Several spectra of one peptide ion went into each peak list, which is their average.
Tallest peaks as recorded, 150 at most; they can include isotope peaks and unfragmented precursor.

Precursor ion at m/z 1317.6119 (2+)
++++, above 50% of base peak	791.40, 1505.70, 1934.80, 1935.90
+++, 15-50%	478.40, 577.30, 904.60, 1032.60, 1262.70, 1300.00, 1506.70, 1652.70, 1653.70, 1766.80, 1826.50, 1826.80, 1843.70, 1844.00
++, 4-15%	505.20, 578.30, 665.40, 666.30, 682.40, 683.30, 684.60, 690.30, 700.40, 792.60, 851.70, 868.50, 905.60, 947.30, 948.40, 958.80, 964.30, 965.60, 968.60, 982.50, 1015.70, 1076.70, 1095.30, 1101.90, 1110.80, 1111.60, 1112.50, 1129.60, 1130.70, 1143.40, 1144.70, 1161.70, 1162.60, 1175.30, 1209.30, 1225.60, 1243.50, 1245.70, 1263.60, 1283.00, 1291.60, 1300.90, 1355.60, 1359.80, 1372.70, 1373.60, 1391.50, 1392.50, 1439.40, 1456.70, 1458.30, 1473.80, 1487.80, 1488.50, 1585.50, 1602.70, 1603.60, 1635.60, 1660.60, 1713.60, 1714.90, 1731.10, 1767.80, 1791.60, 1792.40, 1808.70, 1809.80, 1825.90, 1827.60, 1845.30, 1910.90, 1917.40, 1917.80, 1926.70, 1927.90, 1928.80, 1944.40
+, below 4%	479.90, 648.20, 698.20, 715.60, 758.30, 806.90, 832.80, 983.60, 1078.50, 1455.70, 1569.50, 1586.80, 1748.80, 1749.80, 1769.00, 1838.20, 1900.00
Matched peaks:
y4 478.40
y5 577.30
y6 690.30
y7 791.40
y8 904.60
y9 1032.60
y10 1161.70
y11 1262.70
y12 1391.50
y13 1505.70
y14 1652.70
y15 1766.80
y17 1934.80
y20²⁺ 1110.80
y21²⁺ 1175.30
b7 700.40
b9 868.50
b10 982.50
b11 1129.60
b12 1243.50
b13 1372.70
b14 1473.80
b15 1602.70
b17 1843.70
y11-NH3 1245.70
y12-H2O 1373.60
y13-H2O 1487.80
y15-H2O 1748.80
y17-NH3 1917.80
b7-H2O 682.40
b10-H2O 964.30
b11-NH3 1112.50
b12-H2O 1225.60
b13-NH3 1355.60
b14-H2O 1455.70
b14-NH3 1456.70
b16-NH3 1713.60
b17-H2O 1825.90
b17-NH3 1826.80
b18-H2O 1926.70
b18-NH3 1927.90
y5 M+1 578.30
y7 M+1 792.60
y8 M+1 905.60
b10 M+1 983.60
y10 M+1 1162.60
y11 M+1 1263.60
y12 M+1 1392.50
y13 M+1 1506.70
b15 M+1 1603.60
y14 M+1 1653.70
y15 M+1 1767.80
b18-NH3 M+1 1928.80
y17 M+1 1935.90
Leading candidate: GLDENGNPANFNETEQITIVSDEK (99%)
Molecular formula: C110H172N30O45

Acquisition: The sample comes from Schizosaccharomyces pombe. Fragmentation: CID. The fragment scans are low resolution (about ±0.5 m/z).